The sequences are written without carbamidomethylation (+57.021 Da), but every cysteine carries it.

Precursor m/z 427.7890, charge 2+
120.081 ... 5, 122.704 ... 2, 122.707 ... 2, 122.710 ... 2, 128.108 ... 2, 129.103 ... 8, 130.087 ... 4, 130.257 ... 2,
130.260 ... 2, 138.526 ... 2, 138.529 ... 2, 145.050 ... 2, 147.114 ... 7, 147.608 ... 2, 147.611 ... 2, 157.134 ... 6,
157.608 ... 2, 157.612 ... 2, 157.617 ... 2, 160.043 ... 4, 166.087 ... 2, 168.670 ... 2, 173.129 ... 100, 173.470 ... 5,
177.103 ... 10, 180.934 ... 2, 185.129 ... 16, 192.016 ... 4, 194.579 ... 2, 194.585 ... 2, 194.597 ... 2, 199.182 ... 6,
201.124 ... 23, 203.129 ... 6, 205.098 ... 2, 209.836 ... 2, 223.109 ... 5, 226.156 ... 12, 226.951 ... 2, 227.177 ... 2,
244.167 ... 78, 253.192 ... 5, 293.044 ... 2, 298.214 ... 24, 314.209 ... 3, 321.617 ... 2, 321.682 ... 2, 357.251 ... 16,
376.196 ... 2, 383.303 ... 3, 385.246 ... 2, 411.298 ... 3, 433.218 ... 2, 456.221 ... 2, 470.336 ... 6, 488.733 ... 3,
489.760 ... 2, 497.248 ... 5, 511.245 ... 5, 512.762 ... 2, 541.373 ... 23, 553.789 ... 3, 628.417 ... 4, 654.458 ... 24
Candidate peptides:
- SLIAILPK (prob. 0.99)
Calculated monoisotopic mass: 853.5637 Da
Precursor mass error: -0.3 ppm
Explained intensity: 74%
Backbone bonds with an ion: 6 of 7
Termini: one end was not made by the enzyme
Stretches of unproven order: S1-L2
Ions assigned:
- y(1)-H2O, 129.103
- y(1)-NH3, 130.087
- y(1), 147.114
- int. IA-CO, 157.134
- a(2), 173.129
- int. IA, 185.129
- int. LI-CO, 199.182
- b(2), 201.124
- y(2)-H2O, 226.156
- int. LI, 227.177
- y(2), 244.167
- int. LIA, 298.214
- b(3), 314.209
- y(3), 357.251
- b(4), 385.246
- int. LIAI, 411.298
- y(4), 470.336
- y(5), 541.373
- y(6), 654.458

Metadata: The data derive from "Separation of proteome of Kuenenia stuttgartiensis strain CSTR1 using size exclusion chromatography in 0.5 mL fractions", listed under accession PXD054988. Species sampled: Candidatus Kuenenia stuttgartensis. Proteolysis: trypsin. Run on Orbitrap Fusion, fragmented with HCD.